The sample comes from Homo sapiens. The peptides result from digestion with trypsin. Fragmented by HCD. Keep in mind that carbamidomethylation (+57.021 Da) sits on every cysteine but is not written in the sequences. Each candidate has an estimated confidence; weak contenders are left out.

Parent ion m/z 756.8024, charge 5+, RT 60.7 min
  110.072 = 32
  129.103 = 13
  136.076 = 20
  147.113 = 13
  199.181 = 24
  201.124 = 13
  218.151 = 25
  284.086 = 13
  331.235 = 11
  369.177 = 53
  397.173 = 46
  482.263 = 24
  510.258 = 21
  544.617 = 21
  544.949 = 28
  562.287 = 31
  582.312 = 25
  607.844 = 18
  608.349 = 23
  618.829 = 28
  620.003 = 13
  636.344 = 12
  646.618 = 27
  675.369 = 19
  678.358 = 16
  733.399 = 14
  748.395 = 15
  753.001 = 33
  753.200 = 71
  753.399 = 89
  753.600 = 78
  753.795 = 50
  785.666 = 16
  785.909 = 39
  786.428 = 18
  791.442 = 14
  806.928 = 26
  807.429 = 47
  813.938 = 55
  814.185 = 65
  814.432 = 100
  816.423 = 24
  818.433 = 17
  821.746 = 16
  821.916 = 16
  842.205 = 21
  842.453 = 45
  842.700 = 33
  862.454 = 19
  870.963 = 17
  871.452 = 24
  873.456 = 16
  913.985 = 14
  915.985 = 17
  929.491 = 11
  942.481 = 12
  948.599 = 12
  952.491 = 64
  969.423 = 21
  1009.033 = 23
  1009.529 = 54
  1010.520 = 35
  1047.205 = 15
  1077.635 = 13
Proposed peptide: QGDLIIINSSRWEHLIYQFGGHHELIEYVIAK via the M+1 peak
Estimated probability: 80%
Could also be: Q[+0.9840]GDLIIINSSRWEHLIYQFGGHHELIEYVIAK [5%]
Source protein: Probable imidazolonepropionase (AMDHD1, Q96NU7)
Location: 388-419
Ion assignments for the first candidate: 147.113 -> y1, 218.151 -> y2, 331.235 -> y3, 1077.635 -> y9, 607.844 -> y10^2, 733.399 -> y13^2, 806.928 -> y14^2, 870.963 -> y15^2, 952.491 -> y16^2, 1009.033 -> y17^2, 942.481 -> y23^3, 1009.529 -> y25^3, 1047.205 -> y26^3, 129.103 -> y1-H2O, 201.124 -> y2-NH3, 862.454 -> y15-NH3^2, 284.086 -> b3-NH3, 397.173 -> b4-NH3, 510.258 -> b5-NH3, 748.395 -> b13-NH3^2, 816.423 -> b14-H2O^2, 873.456 -> b15-NH3^2, 929.491 -> b16-H2O^2, 753.001 -> p-H2O^5, 753.200 -> p-NH3^5, 110.072 -> imm. H, 136.076 -> imm. Y, 608.349 -> y10^2+i, 753.399 -> p-NH3^5+i, 753.600 -> p-NH3^5+2i, 753.795 -> p-NH3^5+3i, 807.429 -> y14^2+i